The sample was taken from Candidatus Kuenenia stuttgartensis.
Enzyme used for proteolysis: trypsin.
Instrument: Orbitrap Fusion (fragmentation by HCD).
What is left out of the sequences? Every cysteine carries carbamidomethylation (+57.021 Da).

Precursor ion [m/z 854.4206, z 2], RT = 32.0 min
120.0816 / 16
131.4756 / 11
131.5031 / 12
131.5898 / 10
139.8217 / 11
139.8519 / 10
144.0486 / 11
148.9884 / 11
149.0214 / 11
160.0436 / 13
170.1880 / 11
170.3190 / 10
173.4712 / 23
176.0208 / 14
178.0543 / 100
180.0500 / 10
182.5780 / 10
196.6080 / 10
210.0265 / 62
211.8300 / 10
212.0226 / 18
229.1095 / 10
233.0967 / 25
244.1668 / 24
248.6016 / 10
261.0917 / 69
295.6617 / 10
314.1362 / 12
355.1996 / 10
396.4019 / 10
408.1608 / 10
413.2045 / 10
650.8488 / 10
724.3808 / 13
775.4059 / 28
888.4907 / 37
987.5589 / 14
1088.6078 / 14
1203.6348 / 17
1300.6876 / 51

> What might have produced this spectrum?
MEFPDTVISMAIEPK (confidence 99%)

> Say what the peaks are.
y2 244.17, y7 775.41, y8 888.49, y9 987.56, y10 1088.61, y11 1203.63, y12 1300.69, y12++ 650.85, y13++ 724.38, b2 261.09, b3 408.16, y3-H2O 355.20, a2 233.10, int(PDT) 314.14, int(PDTV) 413.20, imm. F 120.08

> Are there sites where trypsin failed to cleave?
None were missed.